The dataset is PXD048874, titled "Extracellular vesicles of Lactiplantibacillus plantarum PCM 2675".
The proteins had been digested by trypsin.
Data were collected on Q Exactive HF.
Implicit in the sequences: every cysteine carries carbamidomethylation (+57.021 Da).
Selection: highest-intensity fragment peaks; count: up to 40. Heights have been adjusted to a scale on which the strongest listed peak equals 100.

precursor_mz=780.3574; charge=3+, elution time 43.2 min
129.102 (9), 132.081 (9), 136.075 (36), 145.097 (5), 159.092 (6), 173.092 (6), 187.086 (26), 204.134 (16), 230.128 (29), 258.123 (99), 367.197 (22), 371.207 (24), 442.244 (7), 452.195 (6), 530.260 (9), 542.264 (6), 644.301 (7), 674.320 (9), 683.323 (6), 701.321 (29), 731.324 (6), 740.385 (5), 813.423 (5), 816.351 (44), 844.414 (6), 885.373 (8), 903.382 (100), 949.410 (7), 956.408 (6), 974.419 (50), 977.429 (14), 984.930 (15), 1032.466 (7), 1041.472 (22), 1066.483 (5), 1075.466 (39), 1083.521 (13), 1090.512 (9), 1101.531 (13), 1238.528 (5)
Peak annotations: 204.134 y2; 367.197 y3; 530.260 y4; 644.301 y5; 701.321 y6; 816.351 y7; 903.382 y8; 452.195 y8²⁺; 974.419 y9; 1075.466 y10; 1238.528 y11; 949.410 y18²⁺; 984.930 y19²⁺; 1041.472 y20²⁺; 258.123 b2; 371.207 b3; 442.244 b4; 813.423 b7; 1101.531 b11; 683.323 b13²⁺; 129.102 y1-H2O; 885.373 y8-H2O; 956.408 y9-H2O; 1032.466 y20-H2O²⁺; 1083.521 b11-H2O; 542.264 b11-H2O²⁺; 674.320 b13-H2O²⁺; 230.128 a2; 145.097 internal-TA-CO; 173.092 internal-TA; 136.075 imm Y; 159.092 imm W
Best candidate: AWIANKESGGSYTASN[Deamidated]GNYYGK
Chance of being right: 99%
Mods: deamidation on N16 | Formula: C103H147N27O36 | Precursor error: +0.1 ppm | Matched intensity: 89% | Backbone bonds with an ion: 14 of 21 | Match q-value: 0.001